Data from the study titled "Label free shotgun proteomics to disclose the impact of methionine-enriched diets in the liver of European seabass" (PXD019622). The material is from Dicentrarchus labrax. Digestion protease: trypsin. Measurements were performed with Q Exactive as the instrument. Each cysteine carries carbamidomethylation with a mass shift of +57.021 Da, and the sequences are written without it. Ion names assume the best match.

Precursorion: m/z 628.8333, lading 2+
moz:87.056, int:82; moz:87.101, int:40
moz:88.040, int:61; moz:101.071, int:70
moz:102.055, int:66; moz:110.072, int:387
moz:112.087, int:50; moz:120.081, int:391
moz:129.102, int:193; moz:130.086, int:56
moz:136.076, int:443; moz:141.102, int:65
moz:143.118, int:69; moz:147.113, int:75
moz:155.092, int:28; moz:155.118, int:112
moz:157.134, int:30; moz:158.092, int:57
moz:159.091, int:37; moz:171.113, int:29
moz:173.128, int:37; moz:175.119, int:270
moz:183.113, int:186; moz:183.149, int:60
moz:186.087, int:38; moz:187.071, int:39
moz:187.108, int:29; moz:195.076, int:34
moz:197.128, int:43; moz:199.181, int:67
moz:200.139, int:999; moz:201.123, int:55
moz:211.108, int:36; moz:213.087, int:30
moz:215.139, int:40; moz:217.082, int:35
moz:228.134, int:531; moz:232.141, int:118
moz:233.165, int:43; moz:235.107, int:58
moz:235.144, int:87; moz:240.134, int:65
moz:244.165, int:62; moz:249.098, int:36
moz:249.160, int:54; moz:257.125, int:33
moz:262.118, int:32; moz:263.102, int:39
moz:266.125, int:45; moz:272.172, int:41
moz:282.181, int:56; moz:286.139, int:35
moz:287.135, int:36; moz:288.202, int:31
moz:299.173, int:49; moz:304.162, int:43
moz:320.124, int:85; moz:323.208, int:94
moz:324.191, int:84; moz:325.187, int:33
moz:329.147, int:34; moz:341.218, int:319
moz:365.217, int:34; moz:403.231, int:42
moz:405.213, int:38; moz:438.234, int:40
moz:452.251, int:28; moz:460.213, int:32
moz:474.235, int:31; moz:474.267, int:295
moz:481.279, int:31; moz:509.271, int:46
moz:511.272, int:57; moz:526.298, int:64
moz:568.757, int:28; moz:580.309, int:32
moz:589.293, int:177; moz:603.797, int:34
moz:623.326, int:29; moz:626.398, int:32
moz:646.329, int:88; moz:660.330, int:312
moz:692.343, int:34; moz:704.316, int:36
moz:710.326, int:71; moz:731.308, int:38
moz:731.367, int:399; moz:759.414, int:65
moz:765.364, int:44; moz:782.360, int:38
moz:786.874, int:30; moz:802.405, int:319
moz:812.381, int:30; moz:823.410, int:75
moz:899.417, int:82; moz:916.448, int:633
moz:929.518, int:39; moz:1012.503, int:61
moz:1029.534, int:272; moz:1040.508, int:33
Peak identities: a1 at 87.06, D immonium at 88.04, E immonium at 102.06, R-NH3 immonium at 112.09, internal AV-CO at 143.12, y1-NH3 at 158.09, internal AV at 171.11, y1 at 175.12, internal NA at 186.09, internal AD at 187.07, a2 at 200.14, b2-NH3 at 211.11, b2 at 228.13, internal NAA at 257.13, internal DAV at 286.14, y2-NH3 at 287.14, internal LNA at 299.17, y2 at 304.16, b3-H2O at 323.21, b3-NH3 at 324.19, internal AAAD at 329.15, b3 at 341.22, y3 at 403.23, b4-NH3 at 438.23, y4 at 474.27, b5-NH3 at 509.27, b5 at 526.30, b6-NH3 at 580.31, y5 at 589.29, y6 at 660.33, y7 at 731.37, y8 at 802.41, y9-NH3 at 899.42, y9 at 916.45, y10-NH3 at 1012.50, y10 at 1029.53
Possible sequences:
* NLLNAAADAVER (confident)
Mods: none; Theoretical neutral mass: 1255.6521 Da; Mass error: -0.0 ppm; Share of listed intensity explained: 57%; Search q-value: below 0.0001